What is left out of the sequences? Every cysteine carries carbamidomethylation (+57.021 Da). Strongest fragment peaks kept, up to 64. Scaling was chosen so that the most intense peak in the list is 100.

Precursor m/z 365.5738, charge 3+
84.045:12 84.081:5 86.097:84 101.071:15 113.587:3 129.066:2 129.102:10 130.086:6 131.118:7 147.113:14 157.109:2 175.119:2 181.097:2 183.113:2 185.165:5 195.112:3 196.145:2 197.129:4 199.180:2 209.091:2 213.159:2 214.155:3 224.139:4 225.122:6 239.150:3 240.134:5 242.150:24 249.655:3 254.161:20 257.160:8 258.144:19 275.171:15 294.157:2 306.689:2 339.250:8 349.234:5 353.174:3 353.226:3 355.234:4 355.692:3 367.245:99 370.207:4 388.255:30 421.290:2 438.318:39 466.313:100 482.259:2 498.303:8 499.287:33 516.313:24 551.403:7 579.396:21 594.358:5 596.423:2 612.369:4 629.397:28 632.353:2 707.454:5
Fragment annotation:
mz,ion
84.045,immonium Q-NH3
84.081,immonium K-NH3
86.097,immonium L/I
101.071,immonium Q
129.102,y(1)-H2O
130.086,y(1)-NH3
147.113,y(1)
175.119,b(3)-H2O++
185.165,int. LV-CO
213.159,int. LV
214.155,int. LQ-CO
242.150,int. LQ
254.161,b(2)
257.160,y(2)-H2O
258.144,y(2)-NH3
275.171,y(2)
306.689,y(5)-NH3++
339.250,a(3)
349.234,b(3)-H2O
355.234,int. LQL
367.245,b(3)
370.207,int. QLQ
388.255,y(3)
438.318,a(4)
466.313,b(4)
498.303,y(4)-H2O
499.287,y(4)-NH3
516.313,y(4)
551.403,a(5)
579.396,b(5)
612.369,y(5)-NH3
629.397,y(5)
707.454,b(6)
Proposed peptides:
#1 RPLVLQLQK (confidence 99%)
Mass error: +2.2 ppm
Matched intensity: 90%
Precursor neutral mass: 1093.700 Da
Residues the ladder does not order: R1-P2

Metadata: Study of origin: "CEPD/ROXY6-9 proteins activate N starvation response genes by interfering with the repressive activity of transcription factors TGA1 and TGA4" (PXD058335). The sample originates from Arabidopsis thaliana. Recorded for this sample: strain: Col-0; material: root; treatment: biotin 150 µM, 1 h; extract: streptavidin pull-down of biotinylated proteins. The proteins were cleaved with trypsin. Instrument = Q Exactive HF. Fragment peaks have been charge-reduced to 1+ wherever their charge could be determined.